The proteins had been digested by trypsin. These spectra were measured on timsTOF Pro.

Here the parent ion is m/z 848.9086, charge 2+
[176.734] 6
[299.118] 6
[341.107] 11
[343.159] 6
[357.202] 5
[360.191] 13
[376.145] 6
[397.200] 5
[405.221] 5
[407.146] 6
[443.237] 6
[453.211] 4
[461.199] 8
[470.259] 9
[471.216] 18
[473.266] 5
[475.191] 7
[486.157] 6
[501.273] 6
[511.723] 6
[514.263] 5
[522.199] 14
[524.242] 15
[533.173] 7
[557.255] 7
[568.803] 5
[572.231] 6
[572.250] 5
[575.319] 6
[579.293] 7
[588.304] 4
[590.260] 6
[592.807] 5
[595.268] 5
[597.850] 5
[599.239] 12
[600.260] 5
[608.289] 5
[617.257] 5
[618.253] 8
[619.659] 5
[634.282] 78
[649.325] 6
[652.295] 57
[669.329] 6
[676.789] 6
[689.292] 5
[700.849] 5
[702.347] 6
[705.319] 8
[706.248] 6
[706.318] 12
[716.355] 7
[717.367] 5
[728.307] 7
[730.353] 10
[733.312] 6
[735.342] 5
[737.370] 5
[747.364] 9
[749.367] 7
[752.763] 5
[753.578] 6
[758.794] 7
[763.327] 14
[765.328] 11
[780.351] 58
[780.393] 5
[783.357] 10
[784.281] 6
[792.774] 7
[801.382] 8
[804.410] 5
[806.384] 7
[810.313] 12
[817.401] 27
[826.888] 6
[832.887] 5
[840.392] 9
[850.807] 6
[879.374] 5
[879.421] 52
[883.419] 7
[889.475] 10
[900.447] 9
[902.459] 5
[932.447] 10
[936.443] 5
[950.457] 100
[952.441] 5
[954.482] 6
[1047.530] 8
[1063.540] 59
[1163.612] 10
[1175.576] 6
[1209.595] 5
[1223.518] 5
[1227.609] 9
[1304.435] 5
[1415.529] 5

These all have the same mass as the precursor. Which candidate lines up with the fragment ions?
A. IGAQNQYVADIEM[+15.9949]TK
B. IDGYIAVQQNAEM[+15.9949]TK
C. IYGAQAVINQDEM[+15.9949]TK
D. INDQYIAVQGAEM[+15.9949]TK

Option D, INDQYIAVQGAEM[+15.9949]TK.

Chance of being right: 99%
Peak labels: 343.159 is b3, 453.211 is b4-H2O, 471.216 is b4, 524.242 is y4, 595.268 is y5, 617.257 is b5-NH3, 634.282 is b5, 652.295 is y6, 669.329 is y12-NH3(2+), 716.355 is y7-CH4SO, 735.342 is y13(2+), 747.364 is b6, 763.327 is y7-NH3, 780.351 is y7, 783.357 is y14-H2O(2+), 801.382 is b7-NH3, 840.392 is parent-NH3(2+), 879.421 is y8, 900.447 is b8-NH3, 932.447 is y9-H2O, 950.457 is y9, 1063.540 is y10